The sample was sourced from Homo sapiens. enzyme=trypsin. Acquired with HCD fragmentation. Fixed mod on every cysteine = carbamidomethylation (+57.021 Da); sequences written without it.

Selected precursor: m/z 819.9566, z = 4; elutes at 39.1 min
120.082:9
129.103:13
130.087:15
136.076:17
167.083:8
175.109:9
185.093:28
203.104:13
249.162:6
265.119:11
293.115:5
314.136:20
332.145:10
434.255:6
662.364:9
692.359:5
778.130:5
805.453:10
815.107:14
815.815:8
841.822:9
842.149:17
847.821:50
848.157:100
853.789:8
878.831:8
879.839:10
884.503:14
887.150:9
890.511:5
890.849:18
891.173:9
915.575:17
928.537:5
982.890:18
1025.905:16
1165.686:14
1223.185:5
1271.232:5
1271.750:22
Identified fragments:
915.575	y8
1165.686	y21^2
1271.232	y23^2
847.821	y23^3
890.511	y24^3
203.104	b2
332.145	b3
129.103	y1-H2O
130.087	y1-NH3
185.093	b2-H2O
314.136	b3-H2O
175.109	a2
136.076	Y immonium
848.157	y23^3 13C
ID: TTEYLQPNPAYRAKLGMLNTVSKIRGQVK
Reliability: low
Neutral mass: 3275.797 Da